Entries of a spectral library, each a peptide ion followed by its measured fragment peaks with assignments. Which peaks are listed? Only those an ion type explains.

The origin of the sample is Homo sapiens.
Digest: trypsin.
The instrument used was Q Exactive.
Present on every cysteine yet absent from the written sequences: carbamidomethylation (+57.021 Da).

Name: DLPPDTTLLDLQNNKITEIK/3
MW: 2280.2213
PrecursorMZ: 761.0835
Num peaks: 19
129.102 23 y1-H2O
130.087 14 y1-NH3
147.113 29 y1
201.124 73 a2
229.119 20 b2
260.197 37 y2
490.288 16 y4
600.852 19 y10 2+
603.372 10 y5
625.321 15 int. PPDTTL
652.695 11 y17 3+
685.045 100 y18 3+
853.431 52 b8
930.010 10 y16 2+
959.554 18 y8
978.538 33 y17 2+
1027.065 30 y18 2+
1087.612 10 y9
1315.725 12 y11
How sure: 0.99